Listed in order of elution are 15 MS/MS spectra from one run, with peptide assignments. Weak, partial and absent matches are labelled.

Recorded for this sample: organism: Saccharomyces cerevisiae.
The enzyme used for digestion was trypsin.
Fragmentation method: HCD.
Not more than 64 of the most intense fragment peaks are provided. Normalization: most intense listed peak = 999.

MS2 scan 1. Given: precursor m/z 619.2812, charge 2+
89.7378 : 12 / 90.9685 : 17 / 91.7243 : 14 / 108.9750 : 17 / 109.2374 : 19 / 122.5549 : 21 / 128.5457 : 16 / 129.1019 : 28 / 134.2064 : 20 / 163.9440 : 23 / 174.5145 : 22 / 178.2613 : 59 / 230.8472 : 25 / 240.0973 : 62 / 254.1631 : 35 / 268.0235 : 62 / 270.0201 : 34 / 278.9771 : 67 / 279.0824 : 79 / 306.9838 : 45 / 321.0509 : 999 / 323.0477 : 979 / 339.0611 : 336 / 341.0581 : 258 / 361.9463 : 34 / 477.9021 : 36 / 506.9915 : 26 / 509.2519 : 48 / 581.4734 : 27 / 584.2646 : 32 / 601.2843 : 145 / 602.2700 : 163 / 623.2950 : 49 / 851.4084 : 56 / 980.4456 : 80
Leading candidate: EQEDINSSTSK [very likely, 90%]
Modifications: none
Monoisotopic mass: 1236.5470 Da
Precursor error: +0.7 ppm
Precursor neutral mass: 1236.548 Da
Peak annotations:
509.2519 → y5
623.2950 → y6
851.4084 → y8
980.4456 → y9
129.1019 → y1-H2O
240.0973 → b2-H2O

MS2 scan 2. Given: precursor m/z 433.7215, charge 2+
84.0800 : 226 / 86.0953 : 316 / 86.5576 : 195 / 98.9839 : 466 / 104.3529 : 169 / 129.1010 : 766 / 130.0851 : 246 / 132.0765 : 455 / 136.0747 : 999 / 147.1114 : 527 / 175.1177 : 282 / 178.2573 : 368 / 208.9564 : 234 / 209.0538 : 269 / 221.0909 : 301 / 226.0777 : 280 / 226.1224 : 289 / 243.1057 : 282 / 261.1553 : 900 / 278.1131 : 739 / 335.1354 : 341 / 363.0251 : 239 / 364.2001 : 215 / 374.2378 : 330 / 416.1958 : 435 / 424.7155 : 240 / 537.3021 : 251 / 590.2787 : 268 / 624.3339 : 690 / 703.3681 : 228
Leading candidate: NQSYLNK [near certain, 99%]
Modifications: none
Monoisotopic mass: 865.4294 Da
Precursor error: -1.1 ppm
Precursor neutral mass: 865.428 Da
Peak annotations:
147.1114 → y1
261.1553 → y2
374.2378 → y3
537.3021 → y4
624.3339 → y5
243.1057 → b2
129.1010 → y1-H2O
130.0851 → y1-NH3
424.7155 → p-H2O++
84.0800 → imm(K-NH3)
86.0953 → imm(L/I)
136.0747 → imm(Y)

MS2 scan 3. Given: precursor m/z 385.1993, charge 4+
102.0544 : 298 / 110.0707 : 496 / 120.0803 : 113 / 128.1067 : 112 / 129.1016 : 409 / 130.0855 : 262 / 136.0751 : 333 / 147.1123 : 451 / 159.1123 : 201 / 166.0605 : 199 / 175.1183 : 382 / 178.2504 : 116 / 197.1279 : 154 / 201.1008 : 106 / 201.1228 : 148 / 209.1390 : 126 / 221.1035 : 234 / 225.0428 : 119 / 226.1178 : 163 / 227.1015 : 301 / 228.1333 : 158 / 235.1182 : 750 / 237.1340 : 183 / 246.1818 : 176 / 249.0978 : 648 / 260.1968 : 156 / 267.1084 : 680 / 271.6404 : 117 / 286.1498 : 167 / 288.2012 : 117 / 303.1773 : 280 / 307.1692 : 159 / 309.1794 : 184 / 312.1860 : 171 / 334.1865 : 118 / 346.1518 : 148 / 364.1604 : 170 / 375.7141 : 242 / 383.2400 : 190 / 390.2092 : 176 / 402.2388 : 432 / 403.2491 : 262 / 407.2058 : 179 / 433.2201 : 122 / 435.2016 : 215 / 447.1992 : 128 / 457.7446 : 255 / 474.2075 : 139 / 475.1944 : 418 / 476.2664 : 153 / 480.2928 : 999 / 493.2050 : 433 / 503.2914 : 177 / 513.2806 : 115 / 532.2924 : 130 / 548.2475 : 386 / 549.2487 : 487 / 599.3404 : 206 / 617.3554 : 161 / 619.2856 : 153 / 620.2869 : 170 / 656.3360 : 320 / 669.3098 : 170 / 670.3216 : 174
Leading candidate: EHPEIESVHPHVK [near certain, 99%]
Modifications: none
Monoisotopic mass: 1536.7685 Da
Precursor error: -0.3 ppm
Precursor neutral mass: 1536.768 Da
Peak annotations:
147.1123 → y1
246.1818 → y2
383.2400 → y3
480.2928 → y4
617.3554 → y5
309.1794 → y5++
267.1084 → b2
364.1604 → b3
493.2050 → b4
129.1016 → y1-H2O
130.0855 → y1-NH3
457.7446 → y8-H2O++
249.0978 → b2-H2O
346.1518 → b3-H2O
475.1944 → b4-H2O
102.0544 → a1
334.1865 → int. VHP
110.0707 → imm(H)

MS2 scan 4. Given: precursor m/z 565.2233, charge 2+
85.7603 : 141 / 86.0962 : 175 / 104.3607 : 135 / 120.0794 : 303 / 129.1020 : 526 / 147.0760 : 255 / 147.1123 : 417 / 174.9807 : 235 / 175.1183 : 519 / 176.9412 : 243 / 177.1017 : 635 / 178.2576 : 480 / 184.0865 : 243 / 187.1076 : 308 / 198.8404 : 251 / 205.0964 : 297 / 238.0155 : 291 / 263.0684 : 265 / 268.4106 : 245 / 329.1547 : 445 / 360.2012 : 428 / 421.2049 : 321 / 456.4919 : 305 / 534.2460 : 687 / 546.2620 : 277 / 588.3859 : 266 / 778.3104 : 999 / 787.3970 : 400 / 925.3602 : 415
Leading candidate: GFM[+15.9949]DEC[+71.0371]GQR [very likely, 90%]
Precursor neutral mass: 1128.432 Da
Peak annotations:
175.1183 → y1
360.2012 → y3
534.2460 → y4
778.3104 → y6
925.3602 → y7
205.0964 → b2
177.1017 → a2
263.0684 → int. M[+15.9949]D
120.0794 → imm(F)

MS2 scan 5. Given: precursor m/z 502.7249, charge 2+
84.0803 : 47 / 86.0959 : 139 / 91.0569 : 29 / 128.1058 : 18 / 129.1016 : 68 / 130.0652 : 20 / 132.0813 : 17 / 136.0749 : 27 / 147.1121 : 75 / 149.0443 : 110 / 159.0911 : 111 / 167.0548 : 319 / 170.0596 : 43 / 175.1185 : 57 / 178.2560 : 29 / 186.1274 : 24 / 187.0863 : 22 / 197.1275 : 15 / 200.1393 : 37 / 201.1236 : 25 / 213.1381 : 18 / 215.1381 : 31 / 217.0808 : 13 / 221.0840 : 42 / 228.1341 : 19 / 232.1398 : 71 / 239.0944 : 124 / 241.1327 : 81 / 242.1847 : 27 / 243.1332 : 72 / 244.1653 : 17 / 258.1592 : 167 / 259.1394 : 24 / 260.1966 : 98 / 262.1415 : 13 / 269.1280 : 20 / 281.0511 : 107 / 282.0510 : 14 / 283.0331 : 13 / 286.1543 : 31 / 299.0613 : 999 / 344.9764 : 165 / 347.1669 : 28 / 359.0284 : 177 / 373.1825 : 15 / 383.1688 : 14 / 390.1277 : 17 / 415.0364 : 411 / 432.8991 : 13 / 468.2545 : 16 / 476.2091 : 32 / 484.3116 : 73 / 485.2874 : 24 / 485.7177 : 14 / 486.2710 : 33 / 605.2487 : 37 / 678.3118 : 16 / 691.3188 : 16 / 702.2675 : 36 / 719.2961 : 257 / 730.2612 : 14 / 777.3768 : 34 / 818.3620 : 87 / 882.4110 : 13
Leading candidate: WVNEEDGR [near certain, 99%]
Modifications: none
Monoisotopic mass: 1003.4359 Da
Precursor error: -0.7 ppm
Precursor neutral mass: 1003.435 Da
Peak annotations:
175.1185 → y1
232.1398 → y2
347.1669 → y3
476.2091 → y4
605.2487 → y5
719.2961 → y6
818.3620 → y7
286.1543 → b2
702.2675 → y6-NH3
383.1688 → b3-NH3
258.1592 → a2
159.0911 → imm(W)

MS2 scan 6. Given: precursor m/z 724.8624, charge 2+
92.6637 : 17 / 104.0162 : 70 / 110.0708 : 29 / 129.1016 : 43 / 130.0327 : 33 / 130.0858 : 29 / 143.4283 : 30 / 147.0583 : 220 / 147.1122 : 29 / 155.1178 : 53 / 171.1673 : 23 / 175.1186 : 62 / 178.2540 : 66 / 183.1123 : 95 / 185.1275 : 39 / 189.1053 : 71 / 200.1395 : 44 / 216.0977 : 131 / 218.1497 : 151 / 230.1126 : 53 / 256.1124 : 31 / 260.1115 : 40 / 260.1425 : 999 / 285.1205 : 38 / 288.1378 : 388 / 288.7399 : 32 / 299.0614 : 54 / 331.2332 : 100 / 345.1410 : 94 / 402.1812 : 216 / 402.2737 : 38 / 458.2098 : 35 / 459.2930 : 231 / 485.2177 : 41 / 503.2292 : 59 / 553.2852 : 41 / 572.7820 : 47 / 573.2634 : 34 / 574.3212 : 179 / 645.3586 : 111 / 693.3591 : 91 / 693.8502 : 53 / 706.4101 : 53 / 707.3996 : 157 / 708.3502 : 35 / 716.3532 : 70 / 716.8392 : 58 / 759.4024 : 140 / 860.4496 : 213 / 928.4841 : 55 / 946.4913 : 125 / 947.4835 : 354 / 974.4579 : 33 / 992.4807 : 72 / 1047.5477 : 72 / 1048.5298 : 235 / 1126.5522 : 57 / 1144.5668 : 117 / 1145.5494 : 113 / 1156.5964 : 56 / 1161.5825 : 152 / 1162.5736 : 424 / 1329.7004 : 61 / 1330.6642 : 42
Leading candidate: C[+71.0371]LNTSTNANGAIAK [very likely, 90%]
Precursor neutral mass: 1447.710 Da
Peak annotations:
147.1122 → y1
218.1497 → y2
331.2332 → y3
402.2737 → y4
459.2930 → y5
946.4913 → y10
1047.5477 → y11
1161.5825 → y12
288.1378 → b2
402.1812 → b3
503.2292 → b4
129.1016 → y1-H2O
130.0858 → y1-NH3
200.1395 → y2-H2O
928.4841 → y10-H2O
1144.5668 → y12-NH3
572.7820 → y12-NH3++
485.2177 → b4-H2O
147.0583 → a1
260.1425 → a2
716.3532 → p-NH3++
185.1275 → int. AI
216.0977 → int. NT

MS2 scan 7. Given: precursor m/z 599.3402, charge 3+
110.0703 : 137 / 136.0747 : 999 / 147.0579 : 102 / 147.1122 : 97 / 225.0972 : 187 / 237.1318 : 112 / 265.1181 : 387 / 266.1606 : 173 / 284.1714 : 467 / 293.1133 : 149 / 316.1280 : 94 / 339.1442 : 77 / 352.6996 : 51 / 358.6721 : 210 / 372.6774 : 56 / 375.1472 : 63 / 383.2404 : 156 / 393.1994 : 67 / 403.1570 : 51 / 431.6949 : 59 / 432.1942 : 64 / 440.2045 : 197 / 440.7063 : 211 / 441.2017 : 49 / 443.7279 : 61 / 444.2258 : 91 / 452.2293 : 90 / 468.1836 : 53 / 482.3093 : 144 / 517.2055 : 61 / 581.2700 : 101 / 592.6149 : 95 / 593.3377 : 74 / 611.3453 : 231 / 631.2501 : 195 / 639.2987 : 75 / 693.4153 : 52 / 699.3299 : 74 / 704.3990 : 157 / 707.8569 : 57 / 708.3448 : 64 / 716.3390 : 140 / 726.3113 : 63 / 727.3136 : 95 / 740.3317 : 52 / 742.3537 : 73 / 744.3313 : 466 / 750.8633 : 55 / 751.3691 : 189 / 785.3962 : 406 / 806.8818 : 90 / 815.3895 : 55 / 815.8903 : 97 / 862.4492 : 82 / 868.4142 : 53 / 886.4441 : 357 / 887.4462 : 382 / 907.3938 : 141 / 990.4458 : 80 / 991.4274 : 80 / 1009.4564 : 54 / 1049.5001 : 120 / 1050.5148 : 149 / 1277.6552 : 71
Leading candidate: KHVTVQIQSAPPSYIK [very likely, 90%]
Modifications: none
Monoisotopic mass: 1794.9992 Da
Precursor error: -0.2 ppm
Precursor neutral mass: 1794.999 Da
Peak annotations:
147.1122 → y1
704.3990 → y6
352.6996 → y6++
266.1606 → b2
693.4153 → b6
593.3377 → p-H2O+++
110.0703 → imm(H)
136.0747 → imm(Y)

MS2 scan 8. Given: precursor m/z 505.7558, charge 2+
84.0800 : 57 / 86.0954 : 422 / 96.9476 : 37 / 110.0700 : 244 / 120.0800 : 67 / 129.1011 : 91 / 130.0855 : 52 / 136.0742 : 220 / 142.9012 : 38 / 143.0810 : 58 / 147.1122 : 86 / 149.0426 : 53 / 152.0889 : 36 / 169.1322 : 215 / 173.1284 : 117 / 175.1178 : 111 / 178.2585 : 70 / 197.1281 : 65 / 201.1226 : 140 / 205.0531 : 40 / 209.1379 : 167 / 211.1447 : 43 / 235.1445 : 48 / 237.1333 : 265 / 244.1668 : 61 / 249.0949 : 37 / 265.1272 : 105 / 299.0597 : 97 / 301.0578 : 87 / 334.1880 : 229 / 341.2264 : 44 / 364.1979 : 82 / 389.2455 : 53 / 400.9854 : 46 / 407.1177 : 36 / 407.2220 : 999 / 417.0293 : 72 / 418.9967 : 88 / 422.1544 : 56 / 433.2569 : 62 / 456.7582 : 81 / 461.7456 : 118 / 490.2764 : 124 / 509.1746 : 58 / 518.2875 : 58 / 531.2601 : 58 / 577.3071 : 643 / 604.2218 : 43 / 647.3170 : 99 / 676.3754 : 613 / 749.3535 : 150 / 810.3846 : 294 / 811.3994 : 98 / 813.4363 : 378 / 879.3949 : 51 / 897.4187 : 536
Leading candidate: ISYEEIEK [near certain, 99%]
Modifications: none
Monoisotopic mass: 1009.4968 Da
Precursor error: +0.3 ppm
Precursor neutral mass: 1009.497 Da
Peak annotations:
147.1122 → y1
518.2875 → y4
647.3170 → y5
810.3846 → y6
897.4187 → y7
201.1226 → b2
129.1011 → y1-H2O
130.0855 → y1-NH3
879.3949 → y7-H2O
173.1284 → a2
422.1544 → int. YEE
84.0800 → imm(K-NH3)
86.0954 → imm(L/I)
136.0742 → imm(Y)

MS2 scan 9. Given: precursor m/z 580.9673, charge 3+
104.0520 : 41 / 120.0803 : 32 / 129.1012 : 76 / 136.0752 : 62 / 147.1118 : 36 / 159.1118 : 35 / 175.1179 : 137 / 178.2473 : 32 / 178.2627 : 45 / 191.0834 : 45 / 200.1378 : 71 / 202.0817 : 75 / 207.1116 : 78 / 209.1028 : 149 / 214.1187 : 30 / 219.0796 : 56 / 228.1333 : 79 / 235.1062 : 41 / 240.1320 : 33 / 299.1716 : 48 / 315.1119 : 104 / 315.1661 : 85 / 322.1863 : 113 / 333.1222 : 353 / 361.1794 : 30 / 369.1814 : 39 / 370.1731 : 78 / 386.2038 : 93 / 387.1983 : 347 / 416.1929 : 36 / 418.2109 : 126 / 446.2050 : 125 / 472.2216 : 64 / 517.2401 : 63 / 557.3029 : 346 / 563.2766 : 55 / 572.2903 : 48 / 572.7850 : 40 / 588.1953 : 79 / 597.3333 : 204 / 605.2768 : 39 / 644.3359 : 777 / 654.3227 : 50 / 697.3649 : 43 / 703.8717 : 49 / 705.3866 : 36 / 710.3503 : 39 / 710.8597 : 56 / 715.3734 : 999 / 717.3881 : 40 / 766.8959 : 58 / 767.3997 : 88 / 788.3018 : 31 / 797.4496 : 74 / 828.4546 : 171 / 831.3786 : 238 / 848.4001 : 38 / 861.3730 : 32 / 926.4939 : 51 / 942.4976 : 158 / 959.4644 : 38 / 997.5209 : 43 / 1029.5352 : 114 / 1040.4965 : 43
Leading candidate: AHLLAFEKPEC[+71.0371]AGQR [very likely, 90%]
Precursor neutral mass: 1739.880 Da
Peak annotations:
175.1179 → y1
605.2768 → y5
831.3786 → y7
416.1929 → y7++
959.4644 → y8
710.3503 → y12++
766.8959 → y13++
209.1028 → b2
322.1863 → b3
710.8597 → b13-H2O++
120.0803 → imm(F)
767.3997 → y13++ isotope

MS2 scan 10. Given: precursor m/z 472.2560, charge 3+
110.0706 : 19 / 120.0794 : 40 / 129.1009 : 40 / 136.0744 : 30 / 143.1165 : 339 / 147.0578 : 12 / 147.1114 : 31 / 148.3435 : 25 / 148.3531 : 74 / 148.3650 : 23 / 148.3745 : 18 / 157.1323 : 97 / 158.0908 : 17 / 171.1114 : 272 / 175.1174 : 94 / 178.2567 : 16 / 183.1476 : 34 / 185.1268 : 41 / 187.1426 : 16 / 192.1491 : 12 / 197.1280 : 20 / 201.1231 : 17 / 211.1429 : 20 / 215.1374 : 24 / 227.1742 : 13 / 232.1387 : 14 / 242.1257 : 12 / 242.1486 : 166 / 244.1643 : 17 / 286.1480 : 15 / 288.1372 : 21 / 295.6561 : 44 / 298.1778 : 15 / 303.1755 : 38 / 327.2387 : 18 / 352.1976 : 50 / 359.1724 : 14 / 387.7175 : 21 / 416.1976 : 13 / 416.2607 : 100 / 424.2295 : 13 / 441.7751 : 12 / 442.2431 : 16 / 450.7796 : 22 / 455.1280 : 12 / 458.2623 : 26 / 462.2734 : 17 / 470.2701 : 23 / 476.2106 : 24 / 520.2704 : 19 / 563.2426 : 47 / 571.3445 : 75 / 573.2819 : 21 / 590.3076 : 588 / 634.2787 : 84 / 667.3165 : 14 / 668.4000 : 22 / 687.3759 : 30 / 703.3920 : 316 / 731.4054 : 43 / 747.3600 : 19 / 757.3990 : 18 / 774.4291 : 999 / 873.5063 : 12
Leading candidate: KTDIIPIASGEDR [very likely, 90%]
Modifications: none
Monoisotopic mass: 1413.7464 Da
Precursor error: -0.1 ppm
Precursor neutral mass: 1413.746 Da
Peak annotations:
175.1174 → y1
476.2106 → y4
563.2426 → y5
634.2787 → y6
747.3600 → y7
458.2623 → b4
571.3445 → b5
668.4000 → b6
470.2701 → b9++
158.0908 → y1-NH3

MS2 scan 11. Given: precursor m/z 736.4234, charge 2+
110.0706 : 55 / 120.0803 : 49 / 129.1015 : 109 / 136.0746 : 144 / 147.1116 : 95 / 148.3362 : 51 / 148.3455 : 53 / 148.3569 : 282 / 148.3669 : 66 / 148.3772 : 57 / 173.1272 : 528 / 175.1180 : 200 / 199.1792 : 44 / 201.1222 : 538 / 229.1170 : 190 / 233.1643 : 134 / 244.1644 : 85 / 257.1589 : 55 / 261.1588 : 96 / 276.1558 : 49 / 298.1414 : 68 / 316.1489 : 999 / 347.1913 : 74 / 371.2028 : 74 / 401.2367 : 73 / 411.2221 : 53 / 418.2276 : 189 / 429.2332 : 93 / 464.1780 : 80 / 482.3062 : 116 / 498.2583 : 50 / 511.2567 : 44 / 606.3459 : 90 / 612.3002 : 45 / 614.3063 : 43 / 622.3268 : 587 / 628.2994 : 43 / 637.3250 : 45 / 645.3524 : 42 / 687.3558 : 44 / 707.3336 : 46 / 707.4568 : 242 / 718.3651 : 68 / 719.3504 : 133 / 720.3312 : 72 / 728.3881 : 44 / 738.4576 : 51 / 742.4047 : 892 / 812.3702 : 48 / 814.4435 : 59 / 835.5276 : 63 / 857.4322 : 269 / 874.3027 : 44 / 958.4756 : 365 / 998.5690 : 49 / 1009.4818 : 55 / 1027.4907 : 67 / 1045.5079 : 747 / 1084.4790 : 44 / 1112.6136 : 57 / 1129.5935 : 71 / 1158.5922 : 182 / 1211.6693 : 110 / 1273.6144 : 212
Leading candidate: FIVNYQPKPPIR [very likely, 90%]
Modifications: none
Monoisotopic mass: 1470.8347 Da
Precursor error: -1.7 ppm
Precursor neutral mass: 1470.832 Da
Peak annotations:
175.1180 → y1
482.3062 → y4
707.4568 → y6
998.5690 → y8
1112.6136 → y9
1211.6693 → y10
606.3459 → y10++
261.1588 → b2
637.3250 → b5
233.1643 → a2
120.0803 → imm(F)
136.0746 → imm(Y)

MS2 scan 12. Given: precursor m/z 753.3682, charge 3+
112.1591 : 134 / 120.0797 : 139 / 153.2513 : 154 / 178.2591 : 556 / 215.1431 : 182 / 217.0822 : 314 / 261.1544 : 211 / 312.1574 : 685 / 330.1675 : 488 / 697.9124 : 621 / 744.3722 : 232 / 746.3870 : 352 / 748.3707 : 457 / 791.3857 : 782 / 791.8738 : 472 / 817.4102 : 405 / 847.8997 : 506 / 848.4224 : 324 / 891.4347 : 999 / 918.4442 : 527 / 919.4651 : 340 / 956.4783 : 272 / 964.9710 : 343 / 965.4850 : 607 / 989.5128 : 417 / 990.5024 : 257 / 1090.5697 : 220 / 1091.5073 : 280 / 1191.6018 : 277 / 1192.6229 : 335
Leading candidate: DTLFSLSSDTTTATATNNNKR [very likely, 90%]
Modifications: none
Monoisotopic mass: 2257.0822 Da
Precursor error: +0.2 ppm
Precursor neutral mass: 2257.083 Da
Peak annotations:
746.3870 → y6
989.5128 → y9
1090.5697 → y10
1191.6018 → y11
791.3857 → y15++
891.4347 → y17++
964.9710 → y18++
217.0822 → b2
330.1675 → b3
312.1574 → b3-H2O
120.0797 → imm(F)

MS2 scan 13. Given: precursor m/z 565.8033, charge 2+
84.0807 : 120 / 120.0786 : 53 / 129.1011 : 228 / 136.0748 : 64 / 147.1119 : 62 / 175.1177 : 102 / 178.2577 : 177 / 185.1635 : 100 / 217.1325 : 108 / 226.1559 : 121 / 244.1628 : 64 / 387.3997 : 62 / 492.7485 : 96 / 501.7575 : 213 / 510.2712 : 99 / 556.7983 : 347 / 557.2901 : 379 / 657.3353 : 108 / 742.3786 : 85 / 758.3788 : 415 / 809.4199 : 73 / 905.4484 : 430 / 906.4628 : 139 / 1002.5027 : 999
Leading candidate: KPFTFTSFR [near certain, 99%]
Modifications: none
Monoisotopic mass: 1129.5920 Da
Precursor error: +0.0 ppm
Precursor neutral mass: 1129.592 Da
Peak annotations:
175.1177 → y1
510.2712 → y4
657.3353 → y5
758.3788 → y6
905.4484 → y7
1002.5027 → y8
501.7575 → y8++
226.1559 → b2
809.4199 → b7
492.7485 → y8-H2O++
556.7983 → p-H2O++
557.2901 → p-NH3++
84.0807 → imm(K-NH3)
120.0786 → imm(F)

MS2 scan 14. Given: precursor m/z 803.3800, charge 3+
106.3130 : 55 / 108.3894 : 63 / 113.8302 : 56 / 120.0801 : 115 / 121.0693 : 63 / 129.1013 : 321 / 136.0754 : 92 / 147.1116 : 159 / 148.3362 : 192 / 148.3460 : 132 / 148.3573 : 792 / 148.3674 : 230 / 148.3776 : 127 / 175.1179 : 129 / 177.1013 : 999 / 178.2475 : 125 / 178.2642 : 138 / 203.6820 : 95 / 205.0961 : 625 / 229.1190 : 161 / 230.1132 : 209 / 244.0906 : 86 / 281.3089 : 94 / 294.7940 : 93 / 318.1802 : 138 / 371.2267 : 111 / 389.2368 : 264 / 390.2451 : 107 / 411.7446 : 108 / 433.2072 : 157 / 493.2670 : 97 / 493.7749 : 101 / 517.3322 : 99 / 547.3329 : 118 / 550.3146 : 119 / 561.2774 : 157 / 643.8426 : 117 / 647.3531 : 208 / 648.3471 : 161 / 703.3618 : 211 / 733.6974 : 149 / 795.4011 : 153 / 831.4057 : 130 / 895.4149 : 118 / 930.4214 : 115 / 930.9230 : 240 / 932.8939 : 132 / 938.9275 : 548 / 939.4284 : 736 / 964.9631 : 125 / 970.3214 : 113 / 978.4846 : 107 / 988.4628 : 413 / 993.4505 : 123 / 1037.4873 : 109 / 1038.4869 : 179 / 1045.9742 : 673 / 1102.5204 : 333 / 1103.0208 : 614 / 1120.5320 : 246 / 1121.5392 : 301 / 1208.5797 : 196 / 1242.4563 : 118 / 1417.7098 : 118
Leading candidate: GFLDVSEENHEEDYNLKLEK [very likely, 90%]
Modifications: none
Monoisotopic mass: 2407.1179 Da
Precursor error: +0.1 ppm
Precursor neutral mass: 2407.118 Da
Peak annotations:
147.1116 → y1
389.2368 → y3
517.3322 → y4
895.4149 → y14++
938.9275 → y15++
988.4628 → y16++
1045.9742 → y17++
1102.5204 → y18++
205.0961 → b2
318.1802 → b3
433.2072 → b4
129.1013 → y1-H2O
371.2267 → y3-H2O
930.4214 → y15-NH3++
177.1013 → a2
120.0801 → imm(F)
136.0754 → imm(Y)
930.9230 → y15-NH3++ isotope
939.4284 → y15++ isotope
1103.0208 → y18++ isotope

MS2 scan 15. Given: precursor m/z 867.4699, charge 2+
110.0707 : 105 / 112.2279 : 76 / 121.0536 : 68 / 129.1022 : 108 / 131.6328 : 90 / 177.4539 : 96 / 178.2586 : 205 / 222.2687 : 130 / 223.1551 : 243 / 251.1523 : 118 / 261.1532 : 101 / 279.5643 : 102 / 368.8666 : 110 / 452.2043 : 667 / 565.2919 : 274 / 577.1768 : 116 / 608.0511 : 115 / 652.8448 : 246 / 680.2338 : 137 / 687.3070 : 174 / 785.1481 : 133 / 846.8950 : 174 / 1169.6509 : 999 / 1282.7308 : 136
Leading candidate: WQHIPLSQLIEQNK [toss-up, 60%]
Precursor neutral mass: 1732.925 Da
Peak annotations:
261.1532 → y2
1169.6509 → y10
1282.7308 → y11
452.2043 → b3
565.2919 → b4
129.1022 → y1-H2O
223.1551 → int. HI-CO
251.1523 → int. HI
110.0707 → imm(H)